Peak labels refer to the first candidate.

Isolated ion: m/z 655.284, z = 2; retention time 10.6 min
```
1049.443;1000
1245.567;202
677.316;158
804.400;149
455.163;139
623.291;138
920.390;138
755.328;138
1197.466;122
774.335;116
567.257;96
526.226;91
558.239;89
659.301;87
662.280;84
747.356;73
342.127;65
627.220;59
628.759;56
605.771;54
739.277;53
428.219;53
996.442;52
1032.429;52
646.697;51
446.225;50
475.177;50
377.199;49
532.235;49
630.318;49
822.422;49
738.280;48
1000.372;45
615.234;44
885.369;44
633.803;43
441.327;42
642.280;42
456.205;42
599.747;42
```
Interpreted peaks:
- y8, 1049.44
- y5, 677.32
- parent-CH4SO^2+, 623.29
- y6-NH3, 774.34
- y8-NH3, 1032.43
- y3, 377.20
- b5-H2O, 615.23
First choice: LM(ox)EENWNTEK
Confidence: 90%
Modifications: oxidation on M2 | Molecular formula: C55H84N14O21S | Calculated mass: 1308.5656 Da | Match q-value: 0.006 | Protein match: Zona pellucida sperm-binding protein 3 (Zp3, P10761) | Residues: 175-184 | Organism: Mus musculus | Order not fixed by the main ion series: L1-M2, E3-N5, W6-N7, T8-K10

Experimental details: Organism of origin: Mus musculus. The sample: material: zona pellucida from MII oocytes. The protease here was trypsin.